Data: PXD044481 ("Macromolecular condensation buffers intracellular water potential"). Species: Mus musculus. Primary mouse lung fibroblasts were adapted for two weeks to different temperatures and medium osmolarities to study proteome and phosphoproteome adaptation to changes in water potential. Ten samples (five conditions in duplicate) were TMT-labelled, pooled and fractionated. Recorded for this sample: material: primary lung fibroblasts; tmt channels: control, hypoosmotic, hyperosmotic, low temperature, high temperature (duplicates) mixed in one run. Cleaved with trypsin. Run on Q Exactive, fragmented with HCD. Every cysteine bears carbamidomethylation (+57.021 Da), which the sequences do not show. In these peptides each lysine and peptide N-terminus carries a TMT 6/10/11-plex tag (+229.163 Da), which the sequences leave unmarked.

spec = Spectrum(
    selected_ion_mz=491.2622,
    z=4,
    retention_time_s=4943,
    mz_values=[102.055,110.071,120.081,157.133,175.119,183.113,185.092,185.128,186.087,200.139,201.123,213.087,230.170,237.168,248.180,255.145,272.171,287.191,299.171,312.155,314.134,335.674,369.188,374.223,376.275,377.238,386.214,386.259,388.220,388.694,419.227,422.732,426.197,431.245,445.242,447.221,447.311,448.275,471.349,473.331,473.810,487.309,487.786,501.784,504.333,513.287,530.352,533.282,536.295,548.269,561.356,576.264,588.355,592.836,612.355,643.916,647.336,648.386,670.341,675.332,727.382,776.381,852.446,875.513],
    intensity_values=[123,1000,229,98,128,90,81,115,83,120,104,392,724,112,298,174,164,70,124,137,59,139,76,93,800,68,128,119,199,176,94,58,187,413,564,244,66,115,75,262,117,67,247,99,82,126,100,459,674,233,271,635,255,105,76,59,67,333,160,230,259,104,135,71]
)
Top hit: GCEVTPDVNISGQK
Conf.: near certain
Mods: only the fixed ones
Chemical formula: C77[13C]8H142N20[15N]2O28S
Mass error: -4.9 ppm
Matched intensity: 34%
Precursor neutral mass: 1961.020 Da
Order taken from the database: P6-V8, N9-I10
Annotated peaks: y1 376.275 | cleaved tag 230.170 | b3 576.264 | y4 648.386 | y3 561.356 | b2 447.221 | a3 548.269 | b4 675.332 | int. PDVN 426.197 | int. PDV 312.155 | imm. E 102.055 | b5 776.381 | a2 419.227 | y2 504.333 | y6 875.513 | b1 287.191 | a4 647.336 | y2-NH3 487.309 | int. TPD 314.134